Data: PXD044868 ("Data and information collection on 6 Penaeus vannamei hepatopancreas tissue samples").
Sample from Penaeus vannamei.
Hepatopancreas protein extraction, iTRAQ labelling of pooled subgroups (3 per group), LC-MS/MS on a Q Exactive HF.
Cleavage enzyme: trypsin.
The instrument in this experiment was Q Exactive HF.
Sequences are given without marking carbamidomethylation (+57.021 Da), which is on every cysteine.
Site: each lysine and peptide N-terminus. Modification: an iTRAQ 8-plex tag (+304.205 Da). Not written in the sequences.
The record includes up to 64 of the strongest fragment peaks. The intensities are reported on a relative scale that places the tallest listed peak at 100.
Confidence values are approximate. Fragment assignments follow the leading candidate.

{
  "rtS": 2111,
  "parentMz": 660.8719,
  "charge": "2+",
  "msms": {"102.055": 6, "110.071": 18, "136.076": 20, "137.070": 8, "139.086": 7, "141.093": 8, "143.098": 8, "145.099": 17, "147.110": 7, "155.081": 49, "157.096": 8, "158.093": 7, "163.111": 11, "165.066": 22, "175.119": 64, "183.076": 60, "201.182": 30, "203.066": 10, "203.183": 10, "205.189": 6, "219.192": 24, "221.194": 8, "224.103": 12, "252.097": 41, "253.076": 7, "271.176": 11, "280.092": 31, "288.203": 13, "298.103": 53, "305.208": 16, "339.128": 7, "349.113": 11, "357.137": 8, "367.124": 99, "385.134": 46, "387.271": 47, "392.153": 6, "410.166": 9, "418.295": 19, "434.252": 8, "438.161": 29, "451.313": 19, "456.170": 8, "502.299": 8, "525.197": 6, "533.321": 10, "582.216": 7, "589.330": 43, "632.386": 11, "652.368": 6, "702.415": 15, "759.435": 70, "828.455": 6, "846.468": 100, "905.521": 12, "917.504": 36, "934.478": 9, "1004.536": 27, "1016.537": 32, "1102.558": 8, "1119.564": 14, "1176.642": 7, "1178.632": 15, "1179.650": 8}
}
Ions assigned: 102.055 = imm(E); 158.093 = y1-NH3; 175.119 = y1; 271.176 = y2-NH3; 288.203 = y2; 387.271 = y3; 652.368 = precursor-NH3^2; 934.478 = b6; 1016.537 = b7-NH3
Ranking:
1. SENLGEVLR (highly likely, 90%)
Chemical formula: C49[13C]7H97N16[15N]O19
Calculated monoisotopic mass: 1319.7352 Da
Matched intensity: 14%
Bond coverage: 3 of 8
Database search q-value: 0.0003
Protein: Transmembrane 9 superfamily member (C7M84_016049, A0A3R7PBH5)
Neutral mass: 1319.729 Da
Stretches of unproven order: S1-E6